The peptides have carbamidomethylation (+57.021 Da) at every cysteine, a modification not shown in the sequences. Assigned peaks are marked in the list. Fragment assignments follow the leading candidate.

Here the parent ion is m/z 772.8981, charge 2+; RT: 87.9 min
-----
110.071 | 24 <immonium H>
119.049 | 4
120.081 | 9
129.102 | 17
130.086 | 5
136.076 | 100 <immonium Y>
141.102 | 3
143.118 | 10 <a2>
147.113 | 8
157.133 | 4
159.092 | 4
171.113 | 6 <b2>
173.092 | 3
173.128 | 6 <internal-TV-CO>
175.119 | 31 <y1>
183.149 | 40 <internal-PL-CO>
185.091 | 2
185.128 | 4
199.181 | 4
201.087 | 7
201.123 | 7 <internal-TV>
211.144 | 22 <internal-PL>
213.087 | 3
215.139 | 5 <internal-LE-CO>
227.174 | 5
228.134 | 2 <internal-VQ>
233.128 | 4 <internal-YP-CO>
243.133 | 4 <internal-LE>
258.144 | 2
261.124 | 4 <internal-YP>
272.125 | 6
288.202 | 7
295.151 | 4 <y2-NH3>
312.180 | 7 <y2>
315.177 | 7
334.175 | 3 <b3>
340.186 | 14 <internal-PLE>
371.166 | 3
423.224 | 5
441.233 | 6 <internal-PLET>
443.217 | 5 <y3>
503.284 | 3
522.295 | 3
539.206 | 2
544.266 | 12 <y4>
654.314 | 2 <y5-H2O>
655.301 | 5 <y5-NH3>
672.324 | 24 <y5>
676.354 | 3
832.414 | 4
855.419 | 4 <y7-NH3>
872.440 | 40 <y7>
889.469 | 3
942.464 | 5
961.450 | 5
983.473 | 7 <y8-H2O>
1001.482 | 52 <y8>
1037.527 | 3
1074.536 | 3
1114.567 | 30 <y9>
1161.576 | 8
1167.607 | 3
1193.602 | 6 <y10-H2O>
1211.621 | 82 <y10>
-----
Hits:
* GLYPLETVQTMHR [99%]
Modified residues: none | Calculated monoisotopic mass: 1543.7817 Da | Error: -0.0 ppm | Matched intensity: 78% | Protein's organism: Schistosoma mansoni | Order not shown by the fragments: G1-L2, T7-V8

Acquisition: The sample was prepared from Schistosoma mansoni. Digest: trypsin.